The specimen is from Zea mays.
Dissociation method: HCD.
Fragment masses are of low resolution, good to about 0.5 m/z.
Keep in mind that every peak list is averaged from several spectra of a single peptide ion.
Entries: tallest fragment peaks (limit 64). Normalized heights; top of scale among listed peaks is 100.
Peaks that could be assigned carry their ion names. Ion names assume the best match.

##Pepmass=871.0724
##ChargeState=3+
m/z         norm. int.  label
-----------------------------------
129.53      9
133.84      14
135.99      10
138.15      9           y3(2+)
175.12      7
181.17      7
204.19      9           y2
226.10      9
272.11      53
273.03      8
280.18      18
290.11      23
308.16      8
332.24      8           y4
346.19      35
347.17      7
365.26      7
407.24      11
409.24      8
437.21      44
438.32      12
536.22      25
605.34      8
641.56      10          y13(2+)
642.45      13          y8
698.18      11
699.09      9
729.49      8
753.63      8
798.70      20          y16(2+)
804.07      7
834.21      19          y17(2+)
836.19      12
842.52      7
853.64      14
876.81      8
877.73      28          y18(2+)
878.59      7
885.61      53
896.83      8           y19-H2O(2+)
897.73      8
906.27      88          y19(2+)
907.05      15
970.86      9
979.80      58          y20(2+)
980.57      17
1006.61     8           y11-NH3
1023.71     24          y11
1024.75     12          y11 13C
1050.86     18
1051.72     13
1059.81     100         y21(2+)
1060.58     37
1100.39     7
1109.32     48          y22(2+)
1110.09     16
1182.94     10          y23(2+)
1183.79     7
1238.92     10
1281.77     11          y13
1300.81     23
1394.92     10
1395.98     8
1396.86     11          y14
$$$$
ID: SC[+57.0215]FVC[+57.0215]FGSAAQDEEPRKPAAAGAGK
Match confidence: secure
Also possible: none
Modifications: carbamidomethylation on C2 and carbamidomethylation on C5
Formula: C110H171N33O37S2
Calculated monoisotopic mass: 2610.1955 Da
Explained intensity: 43%
Residues the ladder does not order: S1-C2, A10-Q11, P15-K17, P18-A21, G24-K25